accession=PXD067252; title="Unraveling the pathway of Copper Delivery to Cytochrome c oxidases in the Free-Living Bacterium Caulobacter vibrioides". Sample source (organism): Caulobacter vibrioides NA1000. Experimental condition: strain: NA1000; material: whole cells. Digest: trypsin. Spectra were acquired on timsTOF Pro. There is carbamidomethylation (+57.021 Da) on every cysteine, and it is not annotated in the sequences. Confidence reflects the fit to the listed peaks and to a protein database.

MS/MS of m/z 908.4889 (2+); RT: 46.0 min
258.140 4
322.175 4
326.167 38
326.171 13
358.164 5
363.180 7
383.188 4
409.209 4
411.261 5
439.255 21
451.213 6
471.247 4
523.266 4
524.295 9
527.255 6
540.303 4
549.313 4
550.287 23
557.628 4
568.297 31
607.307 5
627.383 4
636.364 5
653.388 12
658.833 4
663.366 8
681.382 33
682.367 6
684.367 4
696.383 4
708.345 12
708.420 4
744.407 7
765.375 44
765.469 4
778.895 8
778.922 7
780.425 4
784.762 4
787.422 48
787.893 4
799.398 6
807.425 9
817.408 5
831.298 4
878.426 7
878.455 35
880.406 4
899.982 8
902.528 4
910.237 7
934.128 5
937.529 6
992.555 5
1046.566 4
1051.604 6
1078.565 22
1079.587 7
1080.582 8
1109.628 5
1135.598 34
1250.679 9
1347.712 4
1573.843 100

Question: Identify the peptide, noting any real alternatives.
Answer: ELPEVLGSLLGTLMMGR
Probability correct: 99%

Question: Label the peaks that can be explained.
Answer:
* 322.175 = b3-18
* 326.171 = int PEV
* 363.180 = y3
* 439.255 = int LPEV
* 451.213 = b4-18
* 540.303 = a5
* 550.287 = b5-18
* 568.297 = b5
* 607.307 = y5
* 653.388 = a6
* 663.366 = b6-18
* 681.382 = b6
* 708.345 = y6
* 765.375 = y7
* 778.922 = y15-17^2+
* 787.422 = y15^2+
* 807.425 = b8-18
* 878.455 = y8
* 899.982 = parent-17^2+
* 1051.604 = b10
* 1078.565 = y10
* 1135.598 = y11
* 1573.843 = y15

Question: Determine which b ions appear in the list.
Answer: b5, b6 and b10.

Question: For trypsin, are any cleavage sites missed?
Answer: None present.

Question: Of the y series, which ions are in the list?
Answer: y3, y5, y6, y7, y8, y10, y11 and y15.